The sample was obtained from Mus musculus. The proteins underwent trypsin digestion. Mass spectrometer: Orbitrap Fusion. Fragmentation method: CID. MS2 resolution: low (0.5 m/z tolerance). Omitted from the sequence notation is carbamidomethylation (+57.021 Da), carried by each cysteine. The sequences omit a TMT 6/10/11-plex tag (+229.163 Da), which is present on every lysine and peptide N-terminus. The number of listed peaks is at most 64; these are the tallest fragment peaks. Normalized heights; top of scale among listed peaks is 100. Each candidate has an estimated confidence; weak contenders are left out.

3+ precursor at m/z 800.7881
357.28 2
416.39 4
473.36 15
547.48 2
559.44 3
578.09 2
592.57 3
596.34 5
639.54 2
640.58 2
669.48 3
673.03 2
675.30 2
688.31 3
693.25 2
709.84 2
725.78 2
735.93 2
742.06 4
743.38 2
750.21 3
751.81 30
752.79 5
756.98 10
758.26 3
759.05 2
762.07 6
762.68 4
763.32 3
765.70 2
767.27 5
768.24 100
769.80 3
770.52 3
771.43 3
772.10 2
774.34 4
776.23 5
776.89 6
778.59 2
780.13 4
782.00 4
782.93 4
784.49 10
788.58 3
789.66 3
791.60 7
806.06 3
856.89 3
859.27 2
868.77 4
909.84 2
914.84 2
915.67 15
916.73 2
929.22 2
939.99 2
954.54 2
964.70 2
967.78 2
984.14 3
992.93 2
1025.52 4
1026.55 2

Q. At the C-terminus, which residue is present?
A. Lysine, symbol K.

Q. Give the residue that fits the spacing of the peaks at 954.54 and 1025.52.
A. Observed 70.98, residue mass 71.04, matched to alanine (A).

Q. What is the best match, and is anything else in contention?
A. ADPTVQLAPSPPKS(ph)PK
Match probability: 95%
Close rivals: none close

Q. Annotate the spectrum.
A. {"473.36": "y2", "416.39": "b2", "954.54": "b7", "1025.52": "b8", "915.67": "b14-H3PO4++", "768.24": "precursor-H3PO4+++", "1026.55": "b8 13C"}

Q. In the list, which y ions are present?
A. y2.

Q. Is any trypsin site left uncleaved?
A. n = 1; after K13.

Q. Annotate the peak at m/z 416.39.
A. m/z 416.39 = b2; the first 2 residues (AD), charge 1+.